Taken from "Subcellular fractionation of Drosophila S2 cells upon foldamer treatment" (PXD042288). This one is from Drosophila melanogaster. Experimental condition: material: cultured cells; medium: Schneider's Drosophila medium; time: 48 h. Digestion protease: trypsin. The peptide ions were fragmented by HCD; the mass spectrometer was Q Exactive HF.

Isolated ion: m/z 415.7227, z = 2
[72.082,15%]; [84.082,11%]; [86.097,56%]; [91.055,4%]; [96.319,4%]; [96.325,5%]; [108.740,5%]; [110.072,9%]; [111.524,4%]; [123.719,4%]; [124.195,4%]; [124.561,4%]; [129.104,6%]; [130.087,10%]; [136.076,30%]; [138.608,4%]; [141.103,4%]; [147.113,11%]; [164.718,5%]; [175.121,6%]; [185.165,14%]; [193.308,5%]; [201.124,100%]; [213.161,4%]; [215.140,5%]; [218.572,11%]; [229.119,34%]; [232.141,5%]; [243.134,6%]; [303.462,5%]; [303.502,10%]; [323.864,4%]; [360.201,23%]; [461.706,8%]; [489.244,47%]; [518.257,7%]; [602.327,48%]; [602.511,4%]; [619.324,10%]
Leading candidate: DLLEQGR - near certain
Mass error: +1.8 ppm | Matched intensity: 60% | Backbone bonds with an ion: 5 of 6 | Source protein: Activity-regulated cytoskeleton associated protein 1 (Arc1, Q7K1U0) | Protein positions: 193-199 | Organism: Drosophila melanogaster | Neutral mass: 829.431 Da
Fragment assignments: [(201.124, "a2"), (86.097, "immonium L/I"), (602.327, "y5"), (489.244, "y4"), (229.119, "b2"), (360.201, "y3"), (175.121, "y1"), (243.134, "int LE"), (232.141, "y2"), (215.140, "int LE-CO")]